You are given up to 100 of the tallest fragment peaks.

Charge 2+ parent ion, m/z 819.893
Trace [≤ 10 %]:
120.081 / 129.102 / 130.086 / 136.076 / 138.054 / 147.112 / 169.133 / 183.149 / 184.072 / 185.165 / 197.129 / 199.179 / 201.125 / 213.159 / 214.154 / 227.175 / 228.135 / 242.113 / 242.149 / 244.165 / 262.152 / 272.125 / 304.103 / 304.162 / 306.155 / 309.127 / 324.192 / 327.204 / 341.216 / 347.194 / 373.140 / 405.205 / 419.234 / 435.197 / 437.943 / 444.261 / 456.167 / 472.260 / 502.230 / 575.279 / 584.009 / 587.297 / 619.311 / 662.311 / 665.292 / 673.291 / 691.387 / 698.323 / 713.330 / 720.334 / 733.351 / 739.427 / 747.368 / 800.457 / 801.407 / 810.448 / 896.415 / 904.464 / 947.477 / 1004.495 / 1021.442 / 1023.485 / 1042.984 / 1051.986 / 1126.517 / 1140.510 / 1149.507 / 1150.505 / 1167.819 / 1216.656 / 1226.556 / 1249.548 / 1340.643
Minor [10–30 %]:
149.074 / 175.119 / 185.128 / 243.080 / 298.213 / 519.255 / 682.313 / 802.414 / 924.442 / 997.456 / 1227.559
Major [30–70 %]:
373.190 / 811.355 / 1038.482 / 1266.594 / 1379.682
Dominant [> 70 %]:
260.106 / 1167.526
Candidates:
1. MQLVENLEYNTER, probability 99%
PTMs: none
Monoisotopic mass: 1637.7719 Da
Matched intensity: 63%
Bonds covered: 11 of 12
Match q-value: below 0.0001
Observed mass: 1637.771 Da
Residues whose order the peaks leave open: M1-Q2
Fragment annotation: 136.076 -> imm. Y, 175.119 -> y1, 185.165 -> int LV-CO, 213.159 -> int LV, 214.154 -> int QL-CO, 228.135 -> int NL, 242.149 -> int QL, 243.080 -> b2-NH3, 260.106 -> b2, 304.162 -> y2, 341.216 -> int QLV, 373.190 -> b3, 405.205 -> y3, 444.261 -> a4, 472.260 -> b4, 502.230 -> y4-NH3, 519.255 -> y4, 665.292 -> y5-NH3, 682.313 -> y5, 698.323 -> b6-NH3, 811.355 -> y6, 924.442 -> y7, 1038.482 -> y8, 1149.507 -> y9-H2O, 1150.505 -> y9-NH3, 1167.526 -> y9, 1266.594 -> y10, 1379.682 -> y11

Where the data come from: The specimen is from Maribacter sp. MAR_2009_72. The enzyme used for digestion was trypsin. Acquisition: HCD on Q Exactive HF.